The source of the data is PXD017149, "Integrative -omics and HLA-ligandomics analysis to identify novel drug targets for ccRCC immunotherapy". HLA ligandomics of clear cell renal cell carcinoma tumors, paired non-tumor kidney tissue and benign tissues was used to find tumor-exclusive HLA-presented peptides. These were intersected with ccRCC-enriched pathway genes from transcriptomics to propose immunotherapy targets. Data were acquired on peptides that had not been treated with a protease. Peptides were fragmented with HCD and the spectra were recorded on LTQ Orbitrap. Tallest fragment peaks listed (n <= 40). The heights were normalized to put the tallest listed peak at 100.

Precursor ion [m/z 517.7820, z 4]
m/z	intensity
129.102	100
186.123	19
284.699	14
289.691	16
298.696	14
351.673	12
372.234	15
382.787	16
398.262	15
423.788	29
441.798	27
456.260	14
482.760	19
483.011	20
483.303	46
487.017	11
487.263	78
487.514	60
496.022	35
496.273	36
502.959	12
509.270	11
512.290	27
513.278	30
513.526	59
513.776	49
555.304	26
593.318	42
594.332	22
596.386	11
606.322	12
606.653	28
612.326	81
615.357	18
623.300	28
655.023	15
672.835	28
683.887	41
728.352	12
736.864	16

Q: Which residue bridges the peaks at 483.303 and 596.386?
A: It works out to 113.083, which fits leucine or isoleucine (L/I) (residue mass 113.084).

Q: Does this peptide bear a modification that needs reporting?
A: None to report.

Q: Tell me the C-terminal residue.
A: The residue is serine (S).

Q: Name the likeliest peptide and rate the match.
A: RTPKIQVYSRHPAENGKS
Probability: 99%
Lower-ranked matches: none in contention

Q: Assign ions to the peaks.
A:
  612.326 b16+++
  513.526 p-NH3++++
  513.776 p-NH3++++ isotope
  483.303 b4
  593.318 b15+++
  683.887 b11++
  513.278 p-H2O++++
  623.300 y11++
  672.835 y12++
  512.290 b13+++
  555.304 b14+++
  186.123 int. GK
  615.357 b10++
  289.691 b5-H2O++
  736.864 y13++
  655.023 b17+++
  298.696 b5++
  456.260 b11+++
  351.673 y7++
  728.352 y13-NH3++
  596.386 b5